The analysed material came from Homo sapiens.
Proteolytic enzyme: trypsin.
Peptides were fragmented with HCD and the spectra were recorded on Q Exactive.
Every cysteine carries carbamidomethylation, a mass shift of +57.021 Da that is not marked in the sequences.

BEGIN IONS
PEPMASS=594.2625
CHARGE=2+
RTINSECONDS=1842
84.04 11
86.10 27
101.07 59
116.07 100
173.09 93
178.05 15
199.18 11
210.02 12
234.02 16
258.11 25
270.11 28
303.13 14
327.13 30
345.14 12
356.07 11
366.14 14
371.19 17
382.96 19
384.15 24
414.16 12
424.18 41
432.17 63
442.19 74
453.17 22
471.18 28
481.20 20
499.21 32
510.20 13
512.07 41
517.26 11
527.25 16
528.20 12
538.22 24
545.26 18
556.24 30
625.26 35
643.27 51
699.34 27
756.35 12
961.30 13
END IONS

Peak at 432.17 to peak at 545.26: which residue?
The spacing of 113.09 matches leucine or isoleucine (L/I), whose residue mass is 113.08.

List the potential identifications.
SSQELSGGPGDGP (almost certain)

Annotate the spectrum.
116.07	y1+
173.09	y2+
345.14	y4+
442.19	y5+
499.21	y6+
556.24	y7+
643.27	y8+
756.35	y9+
303.13	b3+
432.17	b4+
545.26	b5+
270.11	y3-H2O+
327.13	y4-H2O+
424.18	y5-H2O+
481.20	y6-H2O+
538.22	y7-H2O+
625.26	y8-H2O+
414.16	b4-H2O+
527.25	b5-H2O+
517.26	a5+
258.11	int(QE)
371.19	int(QEL)
84.04	imm. E-H2O
86.10	imm. L/I
101.07	imm. Q

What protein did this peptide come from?
Transcription intermediary factor 1-beta (TRIM28, Q13263), residues 823 to 835.

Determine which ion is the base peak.
For m/z 116.07, the assignment is y1+: the last residue (P), charge 1+.

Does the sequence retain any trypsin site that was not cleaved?
The peptide contains none.

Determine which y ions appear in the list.
y1, y2, y4, y5, y6, y7, y8 and y9.